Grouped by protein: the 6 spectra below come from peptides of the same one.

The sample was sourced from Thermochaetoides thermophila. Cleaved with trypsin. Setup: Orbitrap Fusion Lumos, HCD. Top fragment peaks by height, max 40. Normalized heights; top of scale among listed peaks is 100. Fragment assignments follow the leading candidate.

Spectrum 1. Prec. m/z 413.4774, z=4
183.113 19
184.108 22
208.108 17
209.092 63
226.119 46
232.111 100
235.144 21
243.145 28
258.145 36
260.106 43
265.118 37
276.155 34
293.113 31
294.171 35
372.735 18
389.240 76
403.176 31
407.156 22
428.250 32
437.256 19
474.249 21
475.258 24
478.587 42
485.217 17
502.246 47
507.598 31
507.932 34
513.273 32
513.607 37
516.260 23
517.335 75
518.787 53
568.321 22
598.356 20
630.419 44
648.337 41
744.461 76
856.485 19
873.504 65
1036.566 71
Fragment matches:
276.155  y2+
389.240  y3+
517.335  y4+
630.419  y5+
744.461  y6+
372.735  y6++
873.504  y7+
437.256  y7++
1036.566  y8+
518.787  y8++
568.321  y9++
648.337  y10++
475.258  y11+++
513.273  y12+++
516.260  b4+
258.145  y2-H2O+
856.485  y7-NH3+
428.250  y7-H2O++
232.111  int(C(+57.02)V-CO)
243.145  int(NK)
260.106  int(C(+57.02)V)
265.118  int(YE-CO)
293.113  int(YE)
403.176  int(NKC(+57.02))
407.156  int(YEN)
502.246  int(NKC(+57.02)V)
513.607  y12+++ iso1
Peptide: LNKC(+57.02)VYENLKLEK
Assignment confidence: 0.99

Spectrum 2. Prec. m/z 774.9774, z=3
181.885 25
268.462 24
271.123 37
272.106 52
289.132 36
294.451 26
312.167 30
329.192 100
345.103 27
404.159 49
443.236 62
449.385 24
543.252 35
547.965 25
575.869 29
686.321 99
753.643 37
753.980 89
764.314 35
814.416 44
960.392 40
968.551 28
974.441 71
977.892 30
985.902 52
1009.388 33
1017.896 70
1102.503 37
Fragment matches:
329.192  y3+
443.236  y4+
686.321  y6+
814.416  y7+
974.441  y8+
1102.503  y9+
764.314  y12++
960.392  y15++
1017.896  y16++
289.132  b2+
404.159  b3+
312.167  y3-NH3+
985.902  y16-CH4SO++
1009.388  y16-NH3++
271.123  b2-H2O+
272.106  b2-NH3+
753.643  prec-CH4SO+++
345.103  int(NDD)
753.980  prec-CH4SO+++ iso1
Peptide: C(+57.02)KDYNDDYM(+15.99)QC(+57.02)KNENPGR
Assignment confidence: 0.99

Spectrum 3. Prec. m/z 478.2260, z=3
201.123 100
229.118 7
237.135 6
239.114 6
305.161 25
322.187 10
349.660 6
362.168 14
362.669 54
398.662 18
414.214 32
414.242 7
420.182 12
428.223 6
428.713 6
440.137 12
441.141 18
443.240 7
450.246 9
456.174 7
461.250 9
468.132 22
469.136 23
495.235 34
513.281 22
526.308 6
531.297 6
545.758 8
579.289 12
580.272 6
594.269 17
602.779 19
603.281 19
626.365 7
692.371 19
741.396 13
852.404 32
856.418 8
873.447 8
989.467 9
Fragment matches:
322.187  y2+
450.246  y3+
579.289  y4+
692.371  y5+
852.404  y6+
989.467  y7+
495.235  y7++
545.758  y8++
602.779  y9++
229.118  b2+
305.161  y2-NH3+
594.269  y9-NH3++
201.123  a2+
239.114  int(TH)
603.281  y9++ iso1
Peptide: DINTHC(+57.02)LEQFR
Assignment confidence: 0.99

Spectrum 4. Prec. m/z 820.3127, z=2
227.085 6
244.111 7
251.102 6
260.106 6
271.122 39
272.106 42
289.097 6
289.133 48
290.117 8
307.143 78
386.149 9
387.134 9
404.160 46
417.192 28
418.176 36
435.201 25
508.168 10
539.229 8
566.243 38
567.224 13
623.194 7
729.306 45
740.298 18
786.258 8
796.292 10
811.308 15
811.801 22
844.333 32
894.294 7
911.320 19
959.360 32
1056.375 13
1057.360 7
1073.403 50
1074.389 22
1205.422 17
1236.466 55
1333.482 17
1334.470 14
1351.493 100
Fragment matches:
307.143  y2+
435.201  y3+
566.243  y4+
729.306  y5+
844.333  y6+
959.360  y7+
1073.403  y8+
1236.466  y9+
1351.493  y10+
740.298  y11++
289.133  b2+
404.160  b3+
567.224  b4+
796.292  b6+
911.320  b7+
1074.389  b8+
1205.422  b9+
1333.482  b10+
290.117  y2-NH3+
417.192  y3-H2O+
418.176  y3-NH3+
1334.470  y10-NH3+
271.122  b2-H2O+
272.106  b2-NH3+
386.149  b3-H2O+
387.134  b3-NH3+
894.294  b7-NH3+
1056.375  b8-H2O+
1057.360  b8-NH3+
539.229  a4+
811.308  prec-H2O++
811.801  prec-NH3++
260.106  int(MQ)
289.097  int(QC(+57.02))
508.168  int(DYND)
Peptide: C(+57.02)KDYNDDYMQC(+57.02)K
Assignment confidence: 0.99

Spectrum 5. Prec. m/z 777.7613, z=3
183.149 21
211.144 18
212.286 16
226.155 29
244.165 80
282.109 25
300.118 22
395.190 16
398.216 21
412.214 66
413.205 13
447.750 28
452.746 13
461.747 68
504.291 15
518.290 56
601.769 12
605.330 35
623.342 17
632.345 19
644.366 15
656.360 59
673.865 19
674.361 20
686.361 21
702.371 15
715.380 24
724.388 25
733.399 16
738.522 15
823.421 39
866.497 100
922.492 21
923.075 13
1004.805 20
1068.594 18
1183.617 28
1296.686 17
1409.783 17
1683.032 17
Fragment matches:
244.165  y2+
656.360  y6+
866.497  y8+
1068.594  y10+
1183.617  y11+
1409.783  y13+
226.155  b2+
686.361  b6+
823.421  b7+
412.214  b7++
922.492  b8+
461.747  b8++
518.290  b9++
632.345  b11++
733.399  b13++
452.746  b8-H2O++
623.342  b11-H2O++
673.865  b12-H2O++
674.361  b12-NH3++
724.388  b13-H2O++
183.149  int(PL-CO)
211.144  int(PL)
282.109  int(PDS-H2O)
300.118  int(PDS)
413.205  int(LPDS)
Peptide: KPAFNQHVLLDTTPLPDSIPK
Assignment confidence: 0.99

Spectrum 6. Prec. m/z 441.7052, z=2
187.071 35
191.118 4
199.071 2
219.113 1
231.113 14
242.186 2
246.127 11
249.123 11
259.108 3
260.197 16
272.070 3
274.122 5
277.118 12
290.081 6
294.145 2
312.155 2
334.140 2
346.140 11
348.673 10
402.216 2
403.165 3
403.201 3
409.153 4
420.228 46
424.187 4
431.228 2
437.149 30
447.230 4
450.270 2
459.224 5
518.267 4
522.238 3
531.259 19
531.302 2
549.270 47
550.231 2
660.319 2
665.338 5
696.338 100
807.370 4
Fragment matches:
260.197  y2+
420.228  y3+
549.270  y4+
696.338  y5+
348.673  y5++
187.071  b2+
334.140  b3+
242.186  y2-H2O+
402.216  y3-H2O+
403.201  y3-NH3+
531.259  y4-H2O+
807.370  y6-H2O+
246.127  int(C(+57.02)L-CO)
249.123  int(EF-CO)
259.108  int(EF-H2O)
272.070  int(EC(+57.02)-H2O)
274.122  int(C(+57.02)L)
277.118  int(EF)
290.081  int(EC(+57.02))
403.165  int(EC(+57.02)L)
437.149  int(FEC(+57.02))
550.231  int(FEC(+57.02)L)
Peptide: GEFEC(+57.02)LK
Assignment confidence: 0.99

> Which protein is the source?
NADH-ubiquinone oxidoreductase (CTHT_0010950, G0S0R3, Chaetomium thermophilum).

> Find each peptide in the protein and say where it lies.
KPAFNQHVLLDTTPLPDSIPK (5-25), CKDYNDDYMQCK (47-58), CKDYNDDYMQCKNENPGR (47-64), GEFECLK (65-71), DINTHCLEQFR (86-96), LNKCVYENLKLEK (119-131).

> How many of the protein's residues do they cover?
That is 70 of 186 residues, so 38%.